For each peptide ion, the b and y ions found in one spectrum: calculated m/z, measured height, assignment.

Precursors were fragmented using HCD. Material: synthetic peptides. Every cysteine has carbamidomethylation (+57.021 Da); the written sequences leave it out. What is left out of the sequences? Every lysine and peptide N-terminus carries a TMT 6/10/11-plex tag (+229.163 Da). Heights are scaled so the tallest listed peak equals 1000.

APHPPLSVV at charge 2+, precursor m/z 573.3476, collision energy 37
    217.155: 10 y2
    301.207: 230 b1
    316.690: 110 b4++
    365.216: 30 b5++
    398.260: 100 b2
    421.758: 140 b6++
    465.274: 80 b7++
    514.324: 40 y5
    514.808: 20 b8++
    535.319: 1000 b3
    611.376: 270 y6
    632.372: 10 b4

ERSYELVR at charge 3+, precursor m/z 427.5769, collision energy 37
    175.119: 850 y1
    258.161: 270 b2++
    258.661: 60 y4++
    274.187: 200 y2
    301.677: 70 b3++
    359.213: 120 b1
    383.208: 130 b4++
    383.708: 40 y6++
    387.271: 480 y3
    447.730: 1000 b5++
    461.759: 110 y7++
    504.272: 320 b6++
    515.314: 10 b2
    516.314: 480 y4
    553.806: 120 b7++
    679.377: 190 y5
    766.409: 210 y6
    894.452: 130 b5
    1007.536: 60 b6

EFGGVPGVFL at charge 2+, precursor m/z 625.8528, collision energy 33
    132.102: 20 y1
    279.170: 440 y2
    359.213: 50 b1
    378.239: 10 y3
    506.281: 30 b2
    532.313: 250 y5
    563.303: 20 b3
    620.324: 330 b4
    719.393: 1000 b5
    873.467: 440 b7
    972.535: 340 b8
    1119.604: 10 b9

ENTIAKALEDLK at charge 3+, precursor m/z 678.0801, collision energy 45
    359.213: 480 b1
    376.276: 590 y1
    473.256: 390 b2
    489.360: 1000 y2
    558.345: 350 b6++
    574.303: 770 b3
    593.863: 190 b7++
    604.387: 260 y3
    637.908: 50 y7++
    650.405: 80 b8++
    673.426: 60 y8++
    687.387: 540 b4
    714.927: 80 b9++
    729.968: 30 y9++
    733.429: 220 y4
    758.425: 490 b5
    772.440: 370 b10++
    780.492: 20 y10++
    837.514: 40 y11++
    846.513: 220 y5
    917.551: 310 y6
    1115.682: 70 b6
    1186.720: 60 b7
    1299.804: 20 b8
    1345.846: 40 y8
    1543.873: 20 b10

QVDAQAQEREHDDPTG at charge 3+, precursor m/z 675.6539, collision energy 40
    177.087: 150 y2
    274.140: 400 y3
    358.229: 410 b1
    389.167: 30 y4
    457.297: 220 b2
    572.324: 1000 b3
    628.333: 140 b9++
    641.253: 10 y6
    643.361: 420 b4
    692.855: 170 b10++
    761.384: 100 b11++
    771.420: 270 b5
    818.897: 250 b12++
    842.457: 120 b6
    876.411: 510 b13++
    970.516: 40 b7
    1099.558: 40 b8
    1254.535: 20 y11

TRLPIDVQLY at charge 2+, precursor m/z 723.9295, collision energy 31
    182.081: 50 y1
    295.165: 70 y2
    405.774: 20 b5++
    423.224: 10 y3
    463.287: 670 b6++
    487.319: 20 b2
    512.821: 110 b7++
    576.851: 1000 b8++
    600.403: 20 b3
    633.393: 420 b9++
    810.540: 20 b5
    925.567: 180 b6
    1024.635: 100 b7
    1152.694: 180 b8
    1265.778: 10 b9

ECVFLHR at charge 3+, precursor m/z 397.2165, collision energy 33
    156.593: 190 y2++
    175.119: 860 y1
    213.135: 130 y3++
    286.669: 130 y4++
    312.178: 820 y2
    359.213: 490 b1
    416.218: 10 y6++
    425.262: 910 y3
    519.243: 1000 b2
    572.330: 530 y4
    618.312: 370 b3
    671.399: 30 y5
    765.380: 100 b4
    878.464: 10 b5

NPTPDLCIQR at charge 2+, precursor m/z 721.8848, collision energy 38
    175.119: 340 y1
    303.178: 70 y2
    344.213: 1000 b1
    416.262: 50 y3
    441.266: 80 b2
    451.232: 30 y7++
    542.314: 240 b3
    576.292: 50 y4
    689.376: 630 y5
    754.393: 310 b5
    804.403: 20 y6
    867.477: 100 b6
    901.456: 160 y7
    1002.504: 30 y8
    1027.508: 60 b7
    1099.556: 270 y9
    1140.592: 10 b8